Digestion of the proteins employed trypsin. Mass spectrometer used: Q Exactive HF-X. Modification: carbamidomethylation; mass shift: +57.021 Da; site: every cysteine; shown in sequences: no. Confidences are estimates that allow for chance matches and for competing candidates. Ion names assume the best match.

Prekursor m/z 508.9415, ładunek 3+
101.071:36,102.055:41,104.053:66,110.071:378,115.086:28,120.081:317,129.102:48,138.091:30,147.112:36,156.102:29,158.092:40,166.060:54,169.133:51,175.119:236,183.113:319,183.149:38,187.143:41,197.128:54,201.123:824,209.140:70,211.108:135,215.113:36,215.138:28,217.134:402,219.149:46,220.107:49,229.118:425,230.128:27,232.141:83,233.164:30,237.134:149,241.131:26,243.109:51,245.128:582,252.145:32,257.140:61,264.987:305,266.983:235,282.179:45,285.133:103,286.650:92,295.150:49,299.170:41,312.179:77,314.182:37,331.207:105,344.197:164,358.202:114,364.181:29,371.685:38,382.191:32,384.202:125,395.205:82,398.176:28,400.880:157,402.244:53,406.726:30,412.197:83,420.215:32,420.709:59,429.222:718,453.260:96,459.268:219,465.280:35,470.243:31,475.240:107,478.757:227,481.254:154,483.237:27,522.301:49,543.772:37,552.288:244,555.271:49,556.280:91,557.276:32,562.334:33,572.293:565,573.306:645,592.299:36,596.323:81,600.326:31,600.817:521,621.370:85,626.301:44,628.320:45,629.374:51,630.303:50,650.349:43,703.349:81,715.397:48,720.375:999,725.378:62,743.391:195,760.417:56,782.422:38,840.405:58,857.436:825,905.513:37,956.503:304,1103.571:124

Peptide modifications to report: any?
No.

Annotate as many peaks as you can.
175.119 = y1+; 312.179 = y2+; 475.240 = y3+; 572.293 = y4+; 286.650 = y4++; 782.422 = y6+; 215.138 = b2+; 465.280 = b4+; 596.323 = b5+; 743.391 = b6+; 158.092 = y1-NH3+; 295.150 = y2-NH3+; 555.271 = y4-NH3+; 197.128 = b2-H2O+; 725.378 = b6-H2O+; 187.143 = a2+; 715.397 = a6+; 104.053 = Imm-M; 110.071 = Imm-H; 120.081 = Imm-F

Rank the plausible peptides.
LTLHMFPLPYHR, 0.99
Apparently also in the isolation window: EVVPFVHFNGAVGR, 3+, precursor 509.94. Ions: 229.118 = b2+; 232.141 = y2+; 331.207 = y3+; 402.244 = y4+; 459.268 = y5+; 573.306 = y6+; 720.375 = y7+; 857.436 = y8+; 956.503 = y9+; 1103.571 = y10+